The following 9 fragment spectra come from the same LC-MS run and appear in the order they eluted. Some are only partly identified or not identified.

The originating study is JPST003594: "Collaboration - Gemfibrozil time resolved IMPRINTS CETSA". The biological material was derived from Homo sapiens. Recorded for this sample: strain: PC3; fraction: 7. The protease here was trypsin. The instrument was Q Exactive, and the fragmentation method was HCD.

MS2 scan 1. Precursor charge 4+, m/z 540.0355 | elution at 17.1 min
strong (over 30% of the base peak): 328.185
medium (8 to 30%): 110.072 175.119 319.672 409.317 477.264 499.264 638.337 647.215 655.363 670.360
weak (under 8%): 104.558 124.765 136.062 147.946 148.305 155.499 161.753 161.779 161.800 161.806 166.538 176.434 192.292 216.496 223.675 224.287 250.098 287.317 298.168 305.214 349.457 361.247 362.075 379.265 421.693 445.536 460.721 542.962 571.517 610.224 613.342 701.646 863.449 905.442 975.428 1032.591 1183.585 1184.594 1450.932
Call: unassigned

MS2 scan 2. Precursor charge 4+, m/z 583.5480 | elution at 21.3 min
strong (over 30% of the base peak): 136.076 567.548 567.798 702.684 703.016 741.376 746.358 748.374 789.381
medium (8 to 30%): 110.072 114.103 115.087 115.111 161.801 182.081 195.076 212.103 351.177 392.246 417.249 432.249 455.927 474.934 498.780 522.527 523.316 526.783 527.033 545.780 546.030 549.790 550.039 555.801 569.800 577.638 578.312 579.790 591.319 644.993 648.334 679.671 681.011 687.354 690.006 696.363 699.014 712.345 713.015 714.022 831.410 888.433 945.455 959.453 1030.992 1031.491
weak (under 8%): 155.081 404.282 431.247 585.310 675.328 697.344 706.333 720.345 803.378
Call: unassigned

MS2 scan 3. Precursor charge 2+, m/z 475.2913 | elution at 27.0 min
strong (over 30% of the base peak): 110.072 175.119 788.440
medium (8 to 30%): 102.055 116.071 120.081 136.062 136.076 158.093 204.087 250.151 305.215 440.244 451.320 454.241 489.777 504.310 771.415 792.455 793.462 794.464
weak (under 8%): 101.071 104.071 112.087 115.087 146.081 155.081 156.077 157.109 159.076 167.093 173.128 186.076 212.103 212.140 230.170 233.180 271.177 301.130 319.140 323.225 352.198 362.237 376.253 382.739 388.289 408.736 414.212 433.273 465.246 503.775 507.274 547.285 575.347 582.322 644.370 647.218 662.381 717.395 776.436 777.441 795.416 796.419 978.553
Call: [TMTpro]-GAAASLR (prob. 80%)
Peak labels: 112.087: imm(R-NH3) | 157.109: y(1)-H2O | 158.093: y(1)-NH3 | 175.119: y(1) | 250.151: y(5)-H2O^2 | 271.177: y(2)-NH3 | 305.215: whole tag | 362.237: b(1) | 433.273: b(2) | 504.310: b(3) | 575.347: b(4) | 644.370: b(5)-H2O | 662.381: b(5)

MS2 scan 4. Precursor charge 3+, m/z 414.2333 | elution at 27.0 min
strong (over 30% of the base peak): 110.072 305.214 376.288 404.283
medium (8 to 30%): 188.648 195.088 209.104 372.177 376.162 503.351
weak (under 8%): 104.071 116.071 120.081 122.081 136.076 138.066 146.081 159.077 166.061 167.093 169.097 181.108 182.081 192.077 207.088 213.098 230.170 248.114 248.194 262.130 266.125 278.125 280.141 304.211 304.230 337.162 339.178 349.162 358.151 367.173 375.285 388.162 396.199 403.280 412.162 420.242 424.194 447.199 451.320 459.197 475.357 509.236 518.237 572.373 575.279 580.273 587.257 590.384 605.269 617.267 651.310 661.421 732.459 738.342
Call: unidentified

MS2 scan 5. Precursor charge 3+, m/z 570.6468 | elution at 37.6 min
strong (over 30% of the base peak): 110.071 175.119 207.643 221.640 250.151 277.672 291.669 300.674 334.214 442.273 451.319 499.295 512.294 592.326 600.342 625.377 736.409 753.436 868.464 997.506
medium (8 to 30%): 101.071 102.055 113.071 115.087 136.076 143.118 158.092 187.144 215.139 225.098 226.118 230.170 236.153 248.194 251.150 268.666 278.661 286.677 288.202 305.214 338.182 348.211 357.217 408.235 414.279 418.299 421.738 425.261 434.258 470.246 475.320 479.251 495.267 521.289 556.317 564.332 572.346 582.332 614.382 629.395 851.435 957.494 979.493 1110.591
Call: [TMTpro]-GHGPQSFIHRNR (prob. 55%)
Peak labels: 101.071: imm(Q) | 110.071: imm(H) | 158.092: y(1)-NH3 | 175.119: y(1) | 250.151: b(2)^2 | 278.661: b(3)^2 | 291.669: y(4)^2 | 305.214: whole tag | 348.211: y(5)^2 | 421.738: y(6)^2 | 499.295: b(2) | 556.317: b(3) | 582.332: y(4) | 851.435: b(6)-NH3 | 868.464: b(6) | 997.506: b(7)-H2O | 1110.591: b(8)-H2O

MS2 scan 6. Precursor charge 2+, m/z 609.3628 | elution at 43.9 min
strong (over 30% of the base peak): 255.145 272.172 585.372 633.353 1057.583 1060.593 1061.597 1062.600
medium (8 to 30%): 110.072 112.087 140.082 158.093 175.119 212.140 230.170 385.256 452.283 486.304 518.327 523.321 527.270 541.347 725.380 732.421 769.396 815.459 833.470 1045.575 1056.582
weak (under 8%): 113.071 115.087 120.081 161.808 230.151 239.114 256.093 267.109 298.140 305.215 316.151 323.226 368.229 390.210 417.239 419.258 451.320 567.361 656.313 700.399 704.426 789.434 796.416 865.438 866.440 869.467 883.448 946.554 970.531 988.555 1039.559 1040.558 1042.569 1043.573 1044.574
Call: [TMTpro]-GGVDVTLPR (prob. 99%)
Precursor mass error: +0.8 ppm | Cleavages seen: 7 of 8
Peak labels: 112.087: imm(R-NH3) | 158.093: y(1)-NH3 | 175.119: y(1) | 255.145: y(2)-NH3 | 272.172: y(2) | 298.140: DVT-H2O internal | 305.215: whole tag | 316.151: DVT internal | 368.229: y(3)-NH3 | 385.256: y(3) | 419.258: b(2) | 486.304: y(4) | 518.327: b(3) | 567.361: y(5)-H2O | 585.372: y(5) | 633.353: b(4) | 700.399: y(6) | 704.426: a(5) | 732.421: b(5) | 815.459: b(6)-H2O | 833.470: b(6) | 946.554: b(7)

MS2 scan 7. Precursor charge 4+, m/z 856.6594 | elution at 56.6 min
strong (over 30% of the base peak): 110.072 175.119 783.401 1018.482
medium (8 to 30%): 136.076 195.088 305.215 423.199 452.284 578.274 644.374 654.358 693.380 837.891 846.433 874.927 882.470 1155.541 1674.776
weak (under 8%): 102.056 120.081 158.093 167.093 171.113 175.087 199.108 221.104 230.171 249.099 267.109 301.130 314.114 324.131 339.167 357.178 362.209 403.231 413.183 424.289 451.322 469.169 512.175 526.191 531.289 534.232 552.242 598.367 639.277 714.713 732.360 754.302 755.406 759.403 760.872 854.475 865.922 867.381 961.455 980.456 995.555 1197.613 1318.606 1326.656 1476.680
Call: unidentified

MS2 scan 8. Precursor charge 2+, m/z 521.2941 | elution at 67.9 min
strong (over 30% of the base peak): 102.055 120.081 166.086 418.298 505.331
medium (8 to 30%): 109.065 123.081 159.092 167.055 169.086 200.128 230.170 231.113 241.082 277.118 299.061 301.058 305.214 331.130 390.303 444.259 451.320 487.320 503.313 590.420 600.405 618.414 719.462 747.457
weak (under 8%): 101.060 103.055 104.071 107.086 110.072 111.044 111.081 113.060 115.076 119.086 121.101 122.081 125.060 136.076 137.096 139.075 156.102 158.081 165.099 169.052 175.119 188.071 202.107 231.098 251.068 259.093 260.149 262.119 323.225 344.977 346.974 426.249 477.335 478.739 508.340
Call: none found

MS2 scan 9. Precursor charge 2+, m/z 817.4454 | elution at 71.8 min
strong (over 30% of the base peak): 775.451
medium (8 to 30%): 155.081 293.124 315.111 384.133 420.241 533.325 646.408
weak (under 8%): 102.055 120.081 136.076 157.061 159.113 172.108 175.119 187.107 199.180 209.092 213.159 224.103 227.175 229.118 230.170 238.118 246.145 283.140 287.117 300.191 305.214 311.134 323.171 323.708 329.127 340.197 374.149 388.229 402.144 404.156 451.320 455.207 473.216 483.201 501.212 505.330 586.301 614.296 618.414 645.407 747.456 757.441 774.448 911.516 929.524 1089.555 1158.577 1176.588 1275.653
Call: not identified